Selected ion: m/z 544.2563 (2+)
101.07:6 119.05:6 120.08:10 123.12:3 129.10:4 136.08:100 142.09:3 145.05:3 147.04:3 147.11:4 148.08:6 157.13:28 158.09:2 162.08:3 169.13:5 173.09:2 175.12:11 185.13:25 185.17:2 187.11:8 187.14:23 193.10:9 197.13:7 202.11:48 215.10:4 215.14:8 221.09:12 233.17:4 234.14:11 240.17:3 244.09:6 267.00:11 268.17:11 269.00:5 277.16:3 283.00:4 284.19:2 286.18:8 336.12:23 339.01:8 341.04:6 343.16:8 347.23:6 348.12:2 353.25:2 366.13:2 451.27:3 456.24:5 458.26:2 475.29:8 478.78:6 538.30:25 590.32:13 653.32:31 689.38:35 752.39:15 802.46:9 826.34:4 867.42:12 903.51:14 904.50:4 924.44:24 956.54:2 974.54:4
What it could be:
  YGDVDSYLR [99%]
PTMs: none
Molecular formula: C48H70N12O17
Theoretical neutral mass: 1086.4982 Da
Precursor mass error: -0.1 ppm
Backbone bonds with an ion: 7 of 8
Measured neutral mass: 1086.498 Da
Peak labels:
- 136.08: immonium Y
- 158.09: y1-NH3+
- 175.12: y1+
- 193.10: a2+
- 221.09: b2+
- 336.12: b3+
- 348.12: internal DSY-H2O
- 366.13: internal DSY
- 451.27: y3+
- 538.30: y4+
- 653.32: y5+
- 752.39: y6+
- 867.42: y7+
- 924.44: y8+

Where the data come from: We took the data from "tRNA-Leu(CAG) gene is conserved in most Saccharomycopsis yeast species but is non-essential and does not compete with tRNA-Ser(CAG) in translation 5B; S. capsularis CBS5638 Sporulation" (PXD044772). The sample under study is from Saccharomycopsis capsularis. Sample conditions: strain: CBS5638; material: cells; treatment: sporulation; time: 24 days; medium: YM agar. The proteins underwent trypsin digestion. Data acquired on Q Exactive. These are deconvoluted peaks, so an ion of higher charge, the precursor included, can appear at its 1+ m/z.